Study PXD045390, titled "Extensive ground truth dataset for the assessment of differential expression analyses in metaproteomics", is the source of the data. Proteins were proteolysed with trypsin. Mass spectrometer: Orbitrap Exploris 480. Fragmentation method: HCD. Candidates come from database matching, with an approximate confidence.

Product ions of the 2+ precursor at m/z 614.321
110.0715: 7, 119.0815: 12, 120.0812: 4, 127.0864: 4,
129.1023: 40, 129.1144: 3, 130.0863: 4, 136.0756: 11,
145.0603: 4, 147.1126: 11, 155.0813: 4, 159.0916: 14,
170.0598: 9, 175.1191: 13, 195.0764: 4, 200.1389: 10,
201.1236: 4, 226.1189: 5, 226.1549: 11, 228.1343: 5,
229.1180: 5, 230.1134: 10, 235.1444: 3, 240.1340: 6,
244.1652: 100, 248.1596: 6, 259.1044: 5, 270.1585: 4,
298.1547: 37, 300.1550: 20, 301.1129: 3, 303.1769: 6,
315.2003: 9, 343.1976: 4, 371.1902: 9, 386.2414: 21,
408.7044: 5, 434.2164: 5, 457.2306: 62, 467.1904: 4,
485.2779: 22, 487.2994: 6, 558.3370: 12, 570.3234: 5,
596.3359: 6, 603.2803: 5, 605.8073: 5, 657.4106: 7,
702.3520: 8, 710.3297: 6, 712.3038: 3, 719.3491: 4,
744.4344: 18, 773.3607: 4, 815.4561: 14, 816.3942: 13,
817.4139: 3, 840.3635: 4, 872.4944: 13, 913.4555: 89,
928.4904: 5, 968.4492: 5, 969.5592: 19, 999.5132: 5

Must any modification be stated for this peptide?
No modifications to list.

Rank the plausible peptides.
SGNPGASVAAIGAR (confidence 0.90)

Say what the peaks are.
129.1144,imm R
145.0603,b_2
175.1191,y_1
259.1044,b_3
303.1769,y_3
467.1904,b_6-NH3
485.2779,y_11²⁺
487.2994,y_5
558.3370,y_6
605.8073,precursor-NH3²⁺
657.4106,y_7
744.4344,y_8
872.4944,y_10
969.5592,y_11

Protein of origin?
Aminoglycoside N(3)-acetyltransferase (aacC, Q1MK30, Rhizobium johnstonii), residues 118 to 131; number of other genes with the same peptide: 2.

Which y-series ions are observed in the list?
y1, y3, y5, y6, y7, y8, y10 and y11.

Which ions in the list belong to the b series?
b2 and b3.

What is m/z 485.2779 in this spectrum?
Assignment for m/z 485.2779: y_11²⁺, i.e. the last 11 residues (PGASVAAIGAR), charge 2+.